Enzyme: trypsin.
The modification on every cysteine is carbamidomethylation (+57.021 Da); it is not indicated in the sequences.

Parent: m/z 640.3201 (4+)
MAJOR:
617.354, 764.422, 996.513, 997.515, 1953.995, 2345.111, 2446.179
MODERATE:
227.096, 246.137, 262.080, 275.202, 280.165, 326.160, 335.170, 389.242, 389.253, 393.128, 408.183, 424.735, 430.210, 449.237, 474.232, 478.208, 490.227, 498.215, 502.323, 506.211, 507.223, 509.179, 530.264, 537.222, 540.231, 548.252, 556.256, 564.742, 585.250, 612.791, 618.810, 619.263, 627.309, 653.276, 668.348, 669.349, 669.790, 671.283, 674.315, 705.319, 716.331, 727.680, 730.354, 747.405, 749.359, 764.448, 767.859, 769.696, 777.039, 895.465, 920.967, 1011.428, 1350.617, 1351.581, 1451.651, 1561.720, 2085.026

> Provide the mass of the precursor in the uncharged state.
First m/z − 1.00728, then × 4: 2557.251 Da.

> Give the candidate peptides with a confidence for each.
1. IVTCMIFKDDPEITMFDLNKK - 0.99

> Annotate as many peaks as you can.
275.202: y2, 389.253: y3, 474.232: b4, 490.227: internal FDLN, 502.323: y4, 507.223: internal MFDL, 617.354: y5, 668.348: y11^2, 716.331: b12-H2O^2, 747.405: y6-NH3, 764.422: y6, 895.465: y7, 920.967: y15^2, 996.513: y8, 1953.995: y16, 2085.026: y17

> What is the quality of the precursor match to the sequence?
A theoretical m/z of 640.3230 puts the error at -4.6 ppm.

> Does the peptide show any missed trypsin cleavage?
Total missed: 2 (after K8 and K20).

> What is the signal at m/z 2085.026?
Ion: y17. m/z: 2085.026. Corresponds to the last 17 residues (MIFKDDPEITMFDLNKK), charge 1+.

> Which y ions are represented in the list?
y2, y3, y4, y5, y6, y7, y8, y11, y15, y16 and y17.